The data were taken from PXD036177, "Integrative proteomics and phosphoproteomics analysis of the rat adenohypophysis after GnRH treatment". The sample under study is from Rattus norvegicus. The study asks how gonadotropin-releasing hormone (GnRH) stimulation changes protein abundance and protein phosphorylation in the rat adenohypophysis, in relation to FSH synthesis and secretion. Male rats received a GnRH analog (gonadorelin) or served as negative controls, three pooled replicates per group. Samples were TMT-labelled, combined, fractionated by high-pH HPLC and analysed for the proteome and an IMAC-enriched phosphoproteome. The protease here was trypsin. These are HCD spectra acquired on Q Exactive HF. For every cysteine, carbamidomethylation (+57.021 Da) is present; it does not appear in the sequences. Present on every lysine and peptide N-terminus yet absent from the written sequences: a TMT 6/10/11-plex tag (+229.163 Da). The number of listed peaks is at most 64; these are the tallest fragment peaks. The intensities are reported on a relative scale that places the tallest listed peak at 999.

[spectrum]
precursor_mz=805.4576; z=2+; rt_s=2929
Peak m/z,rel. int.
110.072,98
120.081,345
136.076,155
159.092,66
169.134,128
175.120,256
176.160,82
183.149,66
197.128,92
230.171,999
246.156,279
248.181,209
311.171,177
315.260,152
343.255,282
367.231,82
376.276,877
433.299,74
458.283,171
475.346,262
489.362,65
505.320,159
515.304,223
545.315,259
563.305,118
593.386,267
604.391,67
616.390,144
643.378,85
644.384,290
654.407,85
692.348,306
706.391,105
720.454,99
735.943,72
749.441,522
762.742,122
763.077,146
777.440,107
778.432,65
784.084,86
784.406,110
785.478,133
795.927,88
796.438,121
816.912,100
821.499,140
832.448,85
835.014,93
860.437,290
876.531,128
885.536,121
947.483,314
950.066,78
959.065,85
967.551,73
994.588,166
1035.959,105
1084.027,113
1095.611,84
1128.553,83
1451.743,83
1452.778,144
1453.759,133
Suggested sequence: LGDFVNMVEK
Chance of being right: 99%
Other candidates: none in contention
Modifications: only the fixed ones; Bond coverage: 5 of 9; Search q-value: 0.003; Measured neutral mass: 1608.901 Da; Peptide ends: one end was not made by the enzyme
Peak labels: 120.081 (immonium F), 230.171 (cleaved tag), 315.260 (a1), 343.255 (b1), 376.276 (y1), 505.320 (y2), 515.304 (b3), 604.391 (y3), 832.448 (y5-NH3), 1095.611 (y7)